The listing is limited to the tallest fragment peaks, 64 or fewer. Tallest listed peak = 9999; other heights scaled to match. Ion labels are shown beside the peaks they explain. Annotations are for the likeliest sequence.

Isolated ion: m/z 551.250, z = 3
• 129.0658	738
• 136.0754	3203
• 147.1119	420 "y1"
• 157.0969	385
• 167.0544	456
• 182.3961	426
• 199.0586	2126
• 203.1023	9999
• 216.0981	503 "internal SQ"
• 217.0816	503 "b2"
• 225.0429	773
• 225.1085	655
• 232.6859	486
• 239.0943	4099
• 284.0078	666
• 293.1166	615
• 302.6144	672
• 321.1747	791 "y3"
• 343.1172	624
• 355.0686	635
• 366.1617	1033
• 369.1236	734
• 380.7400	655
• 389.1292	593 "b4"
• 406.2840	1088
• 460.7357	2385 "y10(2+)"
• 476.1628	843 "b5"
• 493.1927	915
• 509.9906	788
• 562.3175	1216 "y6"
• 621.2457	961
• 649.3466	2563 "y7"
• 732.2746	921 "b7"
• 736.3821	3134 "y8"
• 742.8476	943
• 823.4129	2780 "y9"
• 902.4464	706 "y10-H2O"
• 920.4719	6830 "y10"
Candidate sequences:
#1 TN(deam)GDSQQPSSSGLASSK (prob. 99%)
Modified residues: deamidation on N2 | Molecular formula: C64H106N20O31 | Backbone bonds with an ion: 10 of 16 | Source protein: Nuclear pore complex protein Nup50 (NUP50, Q9UKX7) | Protein's organism: Homo sapiens | Residues the ladder does not order: T1-N2, G3-D4, G12-A14

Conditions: The biological source of the sample is Homo sapiens. Enzyme used for proteolysis: trypsin. Spectra were acquired by HCD fragmentation.